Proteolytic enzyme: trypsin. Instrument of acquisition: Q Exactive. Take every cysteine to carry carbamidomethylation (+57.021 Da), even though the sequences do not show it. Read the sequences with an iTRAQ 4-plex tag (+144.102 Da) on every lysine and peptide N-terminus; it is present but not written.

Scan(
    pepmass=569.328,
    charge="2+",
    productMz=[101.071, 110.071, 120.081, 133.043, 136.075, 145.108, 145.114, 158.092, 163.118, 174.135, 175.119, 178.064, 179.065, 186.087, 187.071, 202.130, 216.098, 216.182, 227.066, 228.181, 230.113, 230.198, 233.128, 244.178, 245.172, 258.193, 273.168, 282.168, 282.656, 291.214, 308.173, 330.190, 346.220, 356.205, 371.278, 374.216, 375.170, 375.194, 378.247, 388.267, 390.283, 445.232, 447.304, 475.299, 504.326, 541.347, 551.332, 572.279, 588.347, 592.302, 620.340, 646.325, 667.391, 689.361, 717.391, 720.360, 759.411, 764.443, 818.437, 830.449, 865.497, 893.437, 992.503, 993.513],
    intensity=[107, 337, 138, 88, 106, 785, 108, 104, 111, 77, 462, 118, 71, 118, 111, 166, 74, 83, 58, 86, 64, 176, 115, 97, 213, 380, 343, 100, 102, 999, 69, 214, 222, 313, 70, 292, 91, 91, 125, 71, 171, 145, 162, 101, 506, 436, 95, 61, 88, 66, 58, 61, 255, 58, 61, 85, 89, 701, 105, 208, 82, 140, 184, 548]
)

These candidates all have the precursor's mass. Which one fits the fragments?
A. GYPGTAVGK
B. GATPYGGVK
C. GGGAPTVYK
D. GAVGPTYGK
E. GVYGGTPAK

It's B: GATPYGGVK.

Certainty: 0.99
What each peak is:
291.214	y1
145.108	tag ion
764.443	y6
504.326	y4
273.168	b2
356.205	b3-H2O
374.216	b3
667.391	y5
346.220	a3
245.172	a2
390.283	y2
202.130	b1
447.304	y3
136.075	immonium Y
865.497	y7
174.135	a1